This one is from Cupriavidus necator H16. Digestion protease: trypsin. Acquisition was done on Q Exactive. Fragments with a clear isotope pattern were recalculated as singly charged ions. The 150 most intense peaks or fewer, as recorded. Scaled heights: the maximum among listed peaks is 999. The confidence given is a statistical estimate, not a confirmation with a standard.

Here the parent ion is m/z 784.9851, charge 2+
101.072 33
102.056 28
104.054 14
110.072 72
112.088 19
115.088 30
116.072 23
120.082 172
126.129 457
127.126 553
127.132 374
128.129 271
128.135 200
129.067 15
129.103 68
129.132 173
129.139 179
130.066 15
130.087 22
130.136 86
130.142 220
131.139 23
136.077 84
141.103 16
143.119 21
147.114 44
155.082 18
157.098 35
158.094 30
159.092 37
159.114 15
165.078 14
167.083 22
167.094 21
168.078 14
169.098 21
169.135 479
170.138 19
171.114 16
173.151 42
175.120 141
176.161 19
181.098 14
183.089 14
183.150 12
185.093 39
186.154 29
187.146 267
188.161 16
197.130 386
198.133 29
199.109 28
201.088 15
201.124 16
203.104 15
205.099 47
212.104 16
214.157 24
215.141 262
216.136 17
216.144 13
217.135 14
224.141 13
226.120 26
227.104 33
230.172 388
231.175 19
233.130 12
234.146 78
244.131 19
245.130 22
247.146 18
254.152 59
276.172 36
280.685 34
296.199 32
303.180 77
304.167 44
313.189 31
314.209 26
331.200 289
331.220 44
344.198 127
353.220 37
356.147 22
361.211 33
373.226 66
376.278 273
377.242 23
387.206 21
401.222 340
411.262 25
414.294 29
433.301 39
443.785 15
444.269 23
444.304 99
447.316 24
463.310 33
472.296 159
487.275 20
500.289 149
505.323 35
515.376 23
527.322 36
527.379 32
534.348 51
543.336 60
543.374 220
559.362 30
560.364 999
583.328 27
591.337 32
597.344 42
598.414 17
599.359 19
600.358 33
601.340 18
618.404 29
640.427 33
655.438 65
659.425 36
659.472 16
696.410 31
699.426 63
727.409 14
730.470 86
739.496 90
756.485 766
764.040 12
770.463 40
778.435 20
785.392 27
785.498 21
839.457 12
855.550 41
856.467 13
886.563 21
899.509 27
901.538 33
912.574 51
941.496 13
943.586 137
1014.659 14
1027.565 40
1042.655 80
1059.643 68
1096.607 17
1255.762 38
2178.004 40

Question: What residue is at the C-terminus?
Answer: Lysine (K)

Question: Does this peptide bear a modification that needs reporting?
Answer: Yes. Modification list: a TMT 6/10/11-plex tag on K13.

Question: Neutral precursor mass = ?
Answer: In daltons, 1567.956, from (m/z − 1.00728) × 2.

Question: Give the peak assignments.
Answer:
immonium F: 120.082
reporter: 126.129
reporter: 127.126
reporter: 127.132
reporter: 128.129
reporter: 128.135
GV-CO internal: 129.103
reporter: 129.132
reporter: 129.139
reporter: 130.136
reporter: 130.142
reporter: 131.139
GV internal: 157.098
PS-H2O internal: 167.083
PS internal: 185.093
a2: 187.146
b2-H2O: 197.130
b2-H2O M+1: 198.133
FG internal: 205.099
b2: 215.141
b2 M+1: 216.144
tag ion: 230.172
tag ion M+1: 231.175
VF internal: 247.146
GVP internal: 254.152
b3-H2O: 296.199
VFG internal: 304.167
b3: 314.209
PVF internal: 344.198
GVPV internal: 353.220
y1: 376.278
PVFG internal: 401.222
b4: 411.262
y2: 463.310
PVFGV internal: 500.289
y3-NH3: 543.336
y3: 560.364
PVFGVP internal: 597.344
y4: 659.425
b7-H2O: 696.410
y5: 756.485
y6: 855.550
y7: 912.574
y8: 1059.643
y10: 1255.762

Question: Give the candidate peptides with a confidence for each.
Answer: {"TIVPVFGVPVPSK(+229.16)": "very strong"}